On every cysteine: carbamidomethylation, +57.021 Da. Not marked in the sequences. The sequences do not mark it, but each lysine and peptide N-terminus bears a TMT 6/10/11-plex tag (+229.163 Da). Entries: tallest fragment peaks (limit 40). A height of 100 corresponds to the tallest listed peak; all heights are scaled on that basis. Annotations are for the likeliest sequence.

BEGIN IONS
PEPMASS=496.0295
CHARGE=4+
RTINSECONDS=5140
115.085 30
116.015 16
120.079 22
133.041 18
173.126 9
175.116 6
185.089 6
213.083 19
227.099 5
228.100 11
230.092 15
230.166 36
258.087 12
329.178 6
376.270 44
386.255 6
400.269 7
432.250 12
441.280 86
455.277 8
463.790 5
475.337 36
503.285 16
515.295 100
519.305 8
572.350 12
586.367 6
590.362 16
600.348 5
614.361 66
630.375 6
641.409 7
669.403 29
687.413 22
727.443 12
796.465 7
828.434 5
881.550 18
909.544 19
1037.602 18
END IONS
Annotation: 133.04 imm C(cam), 185.09 int(PD-28), 213.08 int(PD), 230.09 int(PC-28), 230.17 intact tag, 258.09 int(PC), 376.27 y1, 400.27 b2, 475.34 y2, 515.30 b3, 572.35 y3-18, 586.37 a4, 590.36 y3, 614.36 b4, 669.40 y4-18, 687.41 y4, 727.44 b5, 796.47 b6, 881.55 a7, 909.54 b7, 1037.60 b8
Proposed peptides:
- LGDVIS(-18.01)IQPCPDVK [0.90]
PTMs: dehydration on S6 | Theoretical neutral mass: 1980.1120 Da | Explained intensity: 66% | Bonds covered: 11 of 13 | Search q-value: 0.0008 | Protein's organism: Mus musculus

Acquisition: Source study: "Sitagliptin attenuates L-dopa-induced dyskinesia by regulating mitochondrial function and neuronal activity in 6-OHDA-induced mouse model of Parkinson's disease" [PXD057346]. Sample origin: Mus musculus. Sample conditions: run type: fraction series; material: striatum; mixed conditions: vehicle + L-dopa and sitagliptin + L-dopa; fraction: fraction 07. Protein cleavage by trypsin. Mass spectrometer: Orbitrap Exploris 240. Fragmentation method: HCD.